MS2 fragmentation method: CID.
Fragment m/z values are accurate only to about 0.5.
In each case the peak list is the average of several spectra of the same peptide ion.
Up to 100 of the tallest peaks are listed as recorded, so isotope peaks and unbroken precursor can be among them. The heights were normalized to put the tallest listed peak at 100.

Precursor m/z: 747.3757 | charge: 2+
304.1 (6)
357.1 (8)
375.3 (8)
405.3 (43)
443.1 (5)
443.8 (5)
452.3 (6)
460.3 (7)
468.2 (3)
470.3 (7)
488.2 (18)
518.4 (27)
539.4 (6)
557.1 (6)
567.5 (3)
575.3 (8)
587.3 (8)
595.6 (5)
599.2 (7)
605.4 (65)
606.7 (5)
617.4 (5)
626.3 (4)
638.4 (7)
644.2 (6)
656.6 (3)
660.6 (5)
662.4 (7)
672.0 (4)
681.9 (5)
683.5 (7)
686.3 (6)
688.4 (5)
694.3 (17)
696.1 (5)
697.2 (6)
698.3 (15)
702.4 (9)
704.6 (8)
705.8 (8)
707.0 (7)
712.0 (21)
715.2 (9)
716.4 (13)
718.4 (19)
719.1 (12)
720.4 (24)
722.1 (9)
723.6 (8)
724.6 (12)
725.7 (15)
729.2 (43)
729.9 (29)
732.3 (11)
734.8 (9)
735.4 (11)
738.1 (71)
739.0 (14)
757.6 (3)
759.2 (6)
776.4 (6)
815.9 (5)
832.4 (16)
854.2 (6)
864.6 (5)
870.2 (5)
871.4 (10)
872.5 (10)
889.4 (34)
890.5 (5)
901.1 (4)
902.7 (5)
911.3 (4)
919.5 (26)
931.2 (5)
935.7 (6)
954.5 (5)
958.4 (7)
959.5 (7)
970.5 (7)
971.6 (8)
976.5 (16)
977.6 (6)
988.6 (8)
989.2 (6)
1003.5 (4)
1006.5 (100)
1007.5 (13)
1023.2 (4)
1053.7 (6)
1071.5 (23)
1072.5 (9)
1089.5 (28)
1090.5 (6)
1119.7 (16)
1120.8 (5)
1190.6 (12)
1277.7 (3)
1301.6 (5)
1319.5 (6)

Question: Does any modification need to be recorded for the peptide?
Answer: No, none.

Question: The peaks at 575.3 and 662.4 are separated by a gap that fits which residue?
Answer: Gap 87.1: serine (S), residue mass 87.0.

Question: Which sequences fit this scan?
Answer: SSEAISSNISLTER
Match confidence: 99%

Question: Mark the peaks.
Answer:
357.1	b4-H2O
375.3	b4
405.3	y3
470.3	b5-H2O
488.2	b5
518.4	y4
575.3	b6
587.3	y5-H2O
605.4	y5
644.2	b7-H2O
662.4	b7
718.4	y6
738.1	precursor-H2O++
776.4	b8
832.4	y7
871.4	b9-H2O
889.4	b9
890.5	b9 13C
919.5	y8
958.4	b10-H2O
959.5	b10-NH3
976.5	b10
977.6	b10 13C
988.6	y9-H2O
1006.5	y9
1007.5	y9 13C
1071.5	b11-H2O
1089.5	b11
1090.5	b11 13C
1119.7	y10
1120.8	y10 13C
1190.6	y11 or b12

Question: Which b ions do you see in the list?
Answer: b4, b5, b6, b7, b8, b9, b10 and b11.

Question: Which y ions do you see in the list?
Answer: y3, y4, y5, y6, y7, y8, y9 and y10.